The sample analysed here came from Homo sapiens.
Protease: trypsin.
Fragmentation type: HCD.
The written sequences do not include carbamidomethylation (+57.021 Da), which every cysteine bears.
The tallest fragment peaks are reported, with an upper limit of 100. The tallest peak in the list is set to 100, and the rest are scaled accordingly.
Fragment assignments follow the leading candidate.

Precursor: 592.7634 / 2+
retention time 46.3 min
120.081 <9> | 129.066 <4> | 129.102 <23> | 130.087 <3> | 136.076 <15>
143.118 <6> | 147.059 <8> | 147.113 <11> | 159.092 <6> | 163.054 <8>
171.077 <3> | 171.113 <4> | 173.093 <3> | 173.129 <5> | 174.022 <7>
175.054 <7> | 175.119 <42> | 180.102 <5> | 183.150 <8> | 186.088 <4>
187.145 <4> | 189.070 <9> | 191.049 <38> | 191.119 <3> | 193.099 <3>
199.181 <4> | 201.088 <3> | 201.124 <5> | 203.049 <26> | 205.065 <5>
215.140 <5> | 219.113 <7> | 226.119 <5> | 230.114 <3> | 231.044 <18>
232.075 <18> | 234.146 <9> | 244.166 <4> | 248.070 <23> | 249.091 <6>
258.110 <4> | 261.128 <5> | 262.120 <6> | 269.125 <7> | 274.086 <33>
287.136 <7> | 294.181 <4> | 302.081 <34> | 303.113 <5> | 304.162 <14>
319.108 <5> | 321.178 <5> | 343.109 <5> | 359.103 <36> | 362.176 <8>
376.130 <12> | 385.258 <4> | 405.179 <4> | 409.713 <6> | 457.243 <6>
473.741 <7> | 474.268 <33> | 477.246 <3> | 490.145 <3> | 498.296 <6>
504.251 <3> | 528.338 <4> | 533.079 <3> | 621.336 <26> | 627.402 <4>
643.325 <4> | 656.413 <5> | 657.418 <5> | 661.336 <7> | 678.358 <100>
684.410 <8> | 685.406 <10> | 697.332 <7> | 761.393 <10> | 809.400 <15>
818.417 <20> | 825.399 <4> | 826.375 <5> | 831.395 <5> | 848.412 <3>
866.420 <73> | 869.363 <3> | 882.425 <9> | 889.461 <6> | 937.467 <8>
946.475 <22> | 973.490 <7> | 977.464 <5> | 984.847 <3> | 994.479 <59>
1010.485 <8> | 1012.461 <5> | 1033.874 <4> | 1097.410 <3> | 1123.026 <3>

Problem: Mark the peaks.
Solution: 175.12 y1, 304.16 y2, 474.27 y4, 621.34 y5, 678.36 y6, 809.40 y7, 866.42 y8, 994.48 y10, 191.05 b1, 248.07 b2, 319.11 b3, 376.13 b4, 287.14 y2-NH3, 457.24 y4-NH3, 661.34 y6-NH3, 848.41 y8-H2O, 163.05 a1, 129.07 internal GA, 143.12 internal GL-CO, 171.11 internal GL, 186.09 internal GAG, 189.07 internal GM, 262.12 internal GFG, 120.08 imm. F

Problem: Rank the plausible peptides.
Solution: (carb)-M(ox)GAGMGFGLER 0.99

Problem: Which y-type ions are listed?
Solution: y1, y2, y4, y5, y6, y7, y8 and y10.

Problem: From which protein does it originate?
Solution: Heterogeneous nuclear ribonucleoprotein M (HNRNPM, P52272), residues 486 to 496.

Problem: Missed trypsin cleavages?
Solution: Zero missed sites.

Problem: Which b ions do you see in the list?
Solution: b1, b2, b3 and b4.